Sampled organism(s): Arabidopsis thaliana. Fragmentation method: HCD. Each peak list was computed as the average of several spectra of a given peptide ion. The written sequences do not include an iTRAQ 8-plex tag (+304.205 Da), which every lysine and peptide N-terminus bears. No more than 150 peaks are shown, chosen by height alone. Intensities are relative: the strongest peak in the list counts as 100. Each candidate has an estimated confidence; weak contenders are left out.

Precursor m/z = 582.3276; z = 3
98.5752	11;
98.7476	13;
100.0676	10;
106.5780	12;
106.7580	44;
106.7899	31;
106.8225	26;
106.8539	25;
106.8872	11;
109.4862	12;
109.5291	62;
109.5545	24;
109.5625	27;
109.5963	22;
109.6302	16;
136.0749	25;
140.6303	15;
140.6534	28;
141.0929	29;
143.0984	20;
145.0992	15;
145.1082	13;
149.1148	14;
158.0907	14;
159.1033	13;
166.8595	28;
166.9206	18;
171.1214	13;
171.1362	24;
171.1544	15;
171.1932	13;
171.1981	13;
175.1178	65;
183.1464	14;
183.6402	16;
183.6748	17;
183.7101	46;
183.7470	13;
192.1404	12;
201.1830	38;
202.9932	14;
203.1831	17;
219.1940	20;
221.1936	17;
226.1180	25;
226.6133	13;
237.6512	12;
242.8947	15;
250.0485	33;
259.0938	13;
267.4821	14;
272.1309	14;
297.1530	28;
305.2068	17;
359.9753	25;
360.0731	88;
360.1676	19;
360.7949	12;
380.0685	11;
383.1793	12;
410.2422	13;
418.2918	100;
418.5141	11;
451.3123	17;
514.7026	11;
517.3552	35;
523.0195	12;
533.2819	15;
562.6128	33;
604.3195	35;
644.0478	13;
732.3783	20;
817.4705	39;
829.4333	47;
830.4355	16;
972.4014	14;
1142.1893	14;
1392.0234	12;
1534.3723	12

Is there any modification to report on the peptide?
Negative.

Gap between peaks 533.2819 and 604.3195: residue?
The match is alanine (A): gap 71.0376, residue mass 71.0371.

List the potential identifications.
IVQGDVPQALMNR (high, 99%)

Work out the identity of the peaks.
158.0907,y1-NH3
175.1178,y1
272.1309,y2-NH3
297.1530,int(PQA)
305.2068,intact tag
410.2422,int(PQAL)
418.2918,b1
517.3552,b2
533.2819,y4
604.3195,y5
732.3783,y6
817.4705,b5
829.4333,y7
830.4355,y7 M+1

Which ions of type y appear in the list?
y1, y4, y5, y6 and y7.